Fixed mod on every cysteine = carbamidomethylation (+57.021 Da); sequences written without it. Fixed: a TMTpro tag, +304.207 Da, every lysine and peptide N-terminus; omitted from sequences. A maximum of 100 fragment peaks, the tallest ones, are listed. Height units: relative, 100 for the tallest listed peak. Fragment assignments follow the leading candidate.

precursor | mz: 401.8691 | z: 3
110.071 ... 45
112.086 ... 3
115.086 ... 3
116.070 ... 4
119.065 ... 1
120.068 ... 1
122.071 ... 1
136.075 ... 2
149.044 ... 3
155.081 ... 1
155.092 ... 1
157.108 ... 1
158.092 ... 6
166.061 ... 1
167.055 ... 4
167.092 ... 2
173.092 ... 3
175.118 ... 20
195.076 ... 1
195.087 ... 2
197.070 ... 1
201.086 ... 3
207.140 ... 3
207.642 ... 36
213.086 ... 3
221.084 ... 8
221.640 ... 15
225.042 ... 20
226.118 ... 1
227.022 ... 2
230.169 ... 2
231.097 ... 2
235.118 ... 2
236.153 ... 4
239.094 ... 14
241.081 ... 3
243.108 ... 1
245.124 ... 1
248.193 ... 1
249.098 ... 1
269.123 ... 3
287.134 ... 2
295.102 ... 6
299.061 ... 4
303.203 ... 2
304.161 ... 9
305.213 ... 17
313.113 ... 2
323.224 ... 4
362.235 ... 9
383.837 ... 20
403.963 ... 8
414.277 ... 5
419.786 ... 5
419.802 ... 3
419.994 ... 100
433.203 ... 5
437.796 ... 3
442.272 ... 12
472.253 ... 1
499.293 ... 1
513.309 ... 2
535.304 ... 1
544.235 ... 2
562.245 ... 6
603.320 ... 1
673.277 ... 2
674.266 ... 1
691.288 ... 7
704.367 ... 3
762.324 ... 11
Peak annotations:
y1 175.118
y2 304.161
y3 433.203
y4 562.245
y5 691.288
y6 762.324
b1 442.272
b1(2+) 221.640
b2 513.309
y1-H2O 157.108
y1-NH3 158.092
y2-NH3 287.134
y4-H2O 544.235
y5-H2O 673.277
y5-NH3 674.266
a1 414.277
immonium H 110.071
immonium R-NH3 112.086
tag ion 305.213
Assignment: HAEEEER
Posterior probability: 99%
Modifications: only the fixed ones
Formula: C43[13C]7H79N13[15N]2O19
Calculated mass: 1202.5852 Da
Mass error: +0.2 ppm
Intensity explained: 35%
Backbone bonds with an ion: 6 of 6
Source protein: Zinc finger, C3H1-type containing (Zfc3h1, B2RT41)
Location: 463-469
Taxon: Mus musculus
Neutral mass: 1202.585 Da
Order not shown by the fragments: none

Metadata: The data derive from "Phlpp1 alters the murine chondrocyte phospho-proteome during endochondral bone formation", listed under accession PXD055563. Sample source (organism): Mus musculus. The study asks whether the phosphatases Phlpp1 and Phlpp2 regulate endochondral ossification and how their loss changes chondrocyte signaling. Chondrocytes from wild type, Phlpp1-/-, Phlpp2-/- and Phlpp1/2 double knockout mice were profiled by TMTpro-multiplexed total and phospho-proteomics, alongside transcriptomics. Conditions of this sample: material: chondrocytes; extract: total protein (unenriched); fraction: 12. Digestion protease: trypsin. The instrument used was Orbitrap Fusion Lumos.